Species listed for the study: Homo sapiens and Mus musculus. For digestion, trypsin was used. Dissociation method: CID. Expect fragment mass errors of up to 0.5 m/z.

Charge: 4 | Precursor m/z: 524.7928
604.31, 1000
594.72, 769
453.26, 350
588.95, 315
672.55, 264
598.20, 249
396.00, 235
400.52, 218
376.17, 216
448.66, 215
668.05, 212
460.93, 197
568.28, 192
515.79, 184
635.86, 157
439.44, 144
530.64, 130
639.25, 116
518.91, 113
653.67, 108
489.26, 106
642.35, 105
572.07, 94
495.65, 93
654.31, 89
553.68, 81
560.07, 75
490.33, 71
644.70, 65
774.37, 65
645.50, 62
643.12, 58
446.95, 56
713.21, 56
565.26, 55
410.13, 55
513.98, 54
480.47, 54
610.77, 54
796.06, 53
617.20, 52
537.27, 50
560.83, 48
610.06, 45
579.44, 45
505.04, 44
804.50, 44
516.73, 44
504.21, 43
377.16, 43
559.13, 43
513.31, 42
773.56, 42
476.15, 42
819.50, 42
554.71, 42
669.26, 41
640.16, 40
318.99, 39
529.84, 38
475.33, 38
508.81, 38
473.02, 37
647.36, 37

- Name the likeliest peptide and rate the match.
  (tmt)-VTNGAFTGEISPGM(ox)IK(tmt)
Probability: 98%
Could also be: n/a

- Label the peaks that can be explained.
  y9 2+ (588.95); y1 (376.17); y6 2+ (439.44); y10 2+ (639.25); b11 2+ (653.67); y2 (489.26); b9 2+ (553.68); y1 isotope (377.16); b6 (819.50)

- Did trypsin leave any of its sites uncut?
  No, none.

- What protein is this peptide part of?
  Triosephosphate isomerase (TPI1, P60174, Homo sapiens), residues 70 to 85 (not unique: other genes encoding it, 1).

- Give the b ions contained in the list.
  b6, b9 and b11.